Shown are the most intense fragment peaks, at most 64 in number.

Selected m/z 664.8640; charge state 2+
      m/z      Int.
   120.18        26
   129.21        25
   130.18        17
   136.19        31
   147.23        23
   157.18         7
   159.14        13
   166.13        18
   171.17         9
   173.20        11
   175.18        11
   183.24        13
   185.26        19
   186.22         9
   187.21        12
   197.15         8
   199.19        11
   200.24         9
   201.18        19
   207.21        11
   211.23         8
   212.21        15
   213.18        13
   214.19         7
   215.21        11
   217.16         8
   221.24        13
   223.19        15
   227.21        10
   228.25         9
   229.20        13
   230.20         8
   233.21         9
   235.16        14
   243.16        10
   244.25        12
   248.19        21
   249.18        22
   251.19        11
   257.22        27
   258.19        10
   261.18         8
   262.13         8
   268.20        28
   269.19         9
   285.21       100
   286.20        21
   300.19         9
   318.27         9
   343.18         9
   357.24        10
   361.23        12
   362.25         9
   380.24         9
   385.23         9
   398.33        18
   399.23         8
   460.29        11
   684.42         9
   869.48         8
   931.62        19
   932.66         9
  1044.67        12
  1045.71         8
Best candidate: FHIGEGVEVLTK
Conf.: 99%
Modified residues: none
Elemental formula: C61H97N15O18
Calculated mass: 1327.7136 Da
Error: -0.1 ppm
Explained intensity: 33%
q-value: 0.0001
Protein's organism: Apis mellifera
Peak assignments:
y1 +K	147.23
y2 +T	248.19
y3 +L	361.23
y4 +V	460.29
y9	931.62
y10 +I	1044.67
b2 +FH	285.21
b3 +I	398.33
b8	869.48
y1-H2O	129.21
b3-H2O	380.24
a2	257.22
y9 isotope	932.66
y10 isotope	1045.71

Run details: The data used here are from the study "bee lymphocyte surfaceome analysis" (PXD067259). This sample is of Apis mellifera origin. Proteins were subjected to digestion with trypsin. Instrument: Orbitrap Exploris 240, HCD. The fragment scans are low resolution (about ±0.5 m/z).